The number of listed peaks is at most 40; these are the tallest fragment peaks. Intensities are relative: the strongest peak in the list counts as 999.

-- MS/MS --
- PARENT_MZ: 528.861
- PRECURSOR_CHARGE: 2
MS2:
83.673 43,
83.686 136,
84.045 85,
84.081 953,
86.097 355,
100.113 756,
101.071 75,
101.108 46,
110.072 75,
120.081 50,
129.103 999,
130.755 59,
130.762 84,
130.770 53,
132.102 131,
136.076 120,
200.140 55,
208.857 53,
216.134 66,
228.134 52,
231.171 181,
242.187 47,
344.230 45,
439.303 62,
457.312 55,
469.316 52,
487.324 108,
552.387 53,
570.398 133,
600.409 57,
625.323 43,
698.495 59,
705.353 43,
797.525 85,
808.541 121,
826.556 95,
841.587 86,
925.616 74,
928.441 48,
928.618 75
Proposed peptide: KSKILKQVI
Estimated probability: 99%
Modified residues: none | Calculated monoisotopic mass: 1055.7067 Da | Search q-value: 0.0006 | Protein: DNA mismatch repair protein Msh6 (MSH6, P52701) | Protein positions: 883-891 | Taxon: Homo sapiens
Explained peaks: 84.081 [K-NH3 immonium] | 86.097 [L/I immonium] | 231.171 [y2] | 570.398 [b5] | 132.102 [y1] | 808.541 [b7-H2O] | 487.324 [y4] | 826.556 [b7] | 841.587 [y7] | 84.045 [Q-NH3 immonium] | 101.071 [Q immonium] | 928.618 [y8] | 925.616 [b8] | 216.134 [b2] | 439.303 [b4-H2O] | 698.495 [b6] | 600.409 [y5] | 457.312 [b4] | 552.387 [b5-H2O] | 469.316 [y4-H2O] | 101.108 [a1] | 344.230 [b3]

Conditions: The sample under study is from Homo sapiens. Data were acquired on peptides that had not been treated with a protease. Data acquired on Q Exactive HF.